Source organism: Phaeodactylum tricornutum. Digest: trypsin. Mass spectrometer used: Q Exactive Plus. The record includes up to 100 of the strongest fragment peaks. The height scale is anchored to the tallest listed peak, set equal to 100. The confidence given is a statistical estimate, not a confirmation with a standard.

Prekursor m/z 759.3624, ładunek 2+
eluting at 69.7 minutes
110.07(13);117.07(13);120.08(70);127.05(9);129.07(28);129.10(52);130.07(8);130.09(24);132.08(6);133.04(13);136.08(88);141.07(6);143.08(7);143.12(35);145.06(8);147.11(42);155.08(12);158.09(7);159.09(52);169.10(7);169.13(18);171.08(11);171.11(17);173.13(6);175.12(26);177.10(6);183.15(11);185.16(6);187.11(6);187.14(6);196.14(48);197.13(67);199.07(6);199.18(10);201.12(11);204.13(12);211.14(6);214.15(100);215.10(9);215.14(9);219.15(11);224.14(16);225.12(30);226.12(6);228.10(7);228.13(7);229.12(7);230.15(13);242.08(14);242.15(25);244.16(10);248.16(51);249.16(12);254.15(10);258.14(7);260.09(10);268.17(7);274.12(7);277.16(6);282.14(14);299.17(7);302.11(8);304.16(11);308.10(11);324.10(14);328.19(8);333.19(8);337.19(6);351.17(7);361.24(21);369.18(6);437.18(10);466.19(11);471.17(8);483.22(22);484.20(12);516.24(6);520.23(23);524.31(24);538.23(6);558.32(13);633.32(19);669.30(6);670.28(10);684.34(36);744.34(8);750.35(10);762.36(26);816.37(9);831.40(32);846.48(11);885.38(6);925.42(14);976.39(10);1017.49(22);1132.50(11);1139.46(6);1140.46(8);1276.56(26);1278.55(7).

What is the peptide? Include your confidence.
* QIGSDWFC(cam)YLTK (confidence 99%)

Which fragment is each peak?
214.15 is a2, 136.08 is immonium Y, 120.08 is immonium F, 197.13 is internal-LT-18, 129.10 is y1-18, 159.09 is immonium W, 248.16 is y2, 147.11 is y1, 684.34 is y5, 143.12 is internal-IG-28, 831.40 is y6, 225.12 is b2-17, 1276.56 is y10, 242.15 is b2, 524.31 is y4, 130.09 is y1-17, 483.22 is b5-18, 1017.49 is y7, 361.24 is y3, 171.11 is internal-IG, 224.14 is b2-18, 242.08 is internal-GSD-18, 324.10 is internal-C(cam)Y, 282.14 is b3-17, 117.07 is internal-GS-28, 133.04 is immonium C(cam), 230.15 is y2-18, 249.16 is internal-YL-28, 484.20 is b5-17, 308.10 is internal-FC(cam), 1132.50 is y8, 437.18 is internal-C(cam)YL, 670.28 is b6-17, 750.35 is precursor-18(2+), 260.09 is internal-GSD, 976.39 is b8-18, 127.05 is internal-GS-18, 816.37 is b7-18, 215.14 is internal-LT, 471.17 is internal-FC(cam)Y, 145.06 is internal-GS, 302.11 is internal-DW, 1140.46 is b9-18 iso1, 274.12 is internal-DW-28, 299.17 is b3, 258.14 is internal-IGS, 1139.46 is b9-18, 277.16 is internal-YL, 669.30 is b6-18, 187.14 is internal-LT-28, 538.23 is internal-C(cam)YLT, 369.18 is b4-17

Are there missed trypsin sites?
No missed cleavages.